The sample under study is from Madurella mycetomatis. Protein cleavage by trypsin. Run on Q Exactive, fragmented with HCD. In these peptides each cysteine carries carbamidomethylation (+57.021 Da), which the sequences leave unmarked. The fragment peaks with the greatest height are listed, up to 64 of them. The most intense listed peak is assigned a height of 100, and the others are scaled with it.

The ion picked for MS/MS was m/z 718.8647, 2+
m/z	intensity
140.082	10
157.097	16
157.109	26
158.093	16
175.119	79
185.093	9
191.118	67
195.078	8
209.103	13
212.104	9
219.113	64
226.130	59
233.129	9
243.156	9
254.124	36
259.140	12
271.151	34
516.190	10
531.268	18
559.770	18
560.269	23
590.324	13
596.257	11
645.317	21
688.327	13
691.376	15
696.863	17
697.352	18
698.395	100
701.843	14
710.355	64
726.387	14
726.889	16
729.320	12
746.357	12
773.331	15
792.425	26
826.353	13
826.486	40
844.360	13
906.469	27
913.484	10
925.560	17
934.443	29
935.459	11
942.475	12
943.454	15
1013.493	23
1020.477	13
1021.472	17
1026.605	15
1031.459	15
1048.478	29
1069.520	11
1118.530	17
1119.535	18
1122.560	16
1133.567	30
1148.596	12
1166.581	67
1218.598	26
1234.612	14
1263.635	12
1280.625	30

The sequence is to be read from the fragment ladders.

In neutral form, the 2+ precursor at m/z 718.8647 has a mass of 1435.715 Da.

y ladder, starting at 19.018 for water plus a proton, read from the C-terminus:
y1 175.119: +156.101 = R
y ion 590.324: +415.205 = a gap (residues unknown)
y ion 691.376: +101.052 = T
y ion 792.425: +101.049 = T
y ion 906.469: +114.044 = N
y ion 1069.520: +163.051 = Y
y ion 1166.581: +97.061 = P
y ion 1280.625: +114.044 = N
Delta (MH+ - last y): 156.10 = R

For the b series, read from the N-terminus and start from a proton (1.007):
b2 271.151: +270.144 = a gap consistent with N + R
b4 531.268: +260.117 = a gap consistent with L/I + M(+15.99), or P + Y
b5 645.317: +114.049 = N
b6 746.357: +101.040 = T
b8 934.443: +188.086 = a gap consistent with S + T
b9 1048.478: +114.035 = N
Beyond the last b ion, up to the whole peptide (MH+, less water): 370.23 = a gap (residues unknown)

The complement of y 590.324 lies 87.04 from b 934.443: S
The complement of y 175.119 lies 214.13 from b 1048.478: a gap consistent with L/I + T

Reading, N- to C-terminus: RNPYNTTSN{214.13}R (unresolved stretches are given as masses).

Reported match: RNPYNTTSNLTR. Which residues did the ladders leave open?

214.13 = LT (calculated 214.132)
The peptide's calculated mass is 1435.717 Da.

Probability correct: 0.99
Peaks accounted for: 175.119 is y(1)+; 590.324 is y(5)+; 691.376 is y(6)+; 792.425 is y(7)+; 906.469 is y(8)+; 1069.520 is y(9)+; 1166.581 is y(10)+; 1280.625 is y(11)+; 271.151 is b(2)+; 531.268 is b(4)+; 645.317 is b(5)+; 746.357 is b(6)+; 934.443 is b(8)+; 1048.478 is b(9)+; 157.109 is y(1)-H2O+; 158.093 is y(1)-NH3+; 259.140 is y(2)-NH3+; 254.124 is b(2)-NH3+; 729.320 is b(6)-NH3+; 1031.459 is b(9)-NH3+; 243.156 is a(2)+; 710.355 is p-NH3++